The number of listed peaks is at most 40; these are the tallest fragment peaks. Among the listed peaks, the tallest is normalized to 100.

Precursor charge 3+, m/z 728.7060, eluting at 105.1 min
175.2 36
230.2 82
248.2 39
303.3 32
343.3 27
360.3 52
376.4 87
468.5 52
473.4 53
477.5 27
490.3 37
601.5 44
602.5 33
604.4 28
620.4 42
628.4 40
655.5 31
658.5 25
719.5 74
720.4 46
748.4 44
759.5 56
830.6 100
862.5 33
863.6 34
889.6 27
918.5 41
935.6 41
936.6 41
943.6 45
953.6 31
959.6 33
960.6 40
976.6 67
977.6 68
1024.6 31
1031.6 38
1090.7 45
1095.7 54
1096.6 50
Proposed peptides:
1. (tmt)-LM(ox)NDFSAALNNFQAVQR (near certain, 99%)
PTMs: a TMT 6/10/11-plex tag on the N-terminus and oxidation on M2
Chemical formula: C92[13C]4H151N26[15N]O29S
Calculated monoisotopic mass: 2183.0996 Da
Bond coverage: 14 of 16
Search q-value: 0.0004
Protein match: Syntaxin-12 (STX12, Q86Y82)
Location: 106-122
Organism: Homo sapiens
Observed mass: 2183.096 Da
Peak labels: 719.5: b4, 976.6: y8, 1095.7: b8, 473.4: y4, 748.4: y6, 601.5: y5, 935.6: b6-H2O, 490.3: b2, 175.2: y1, 862.5: y7, 303.3: y2, 953.6: b6, 1024.6: b7, 604.4: b3, 477.5: b6 2+, 343.3: b1

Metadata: Source species: Homo sapiens. Cleaved with trypsin. Fragmentation: HCD; instrument: Orbitrap Fusion. Fragment masses are of low resolution, good to about 0.5 m/z.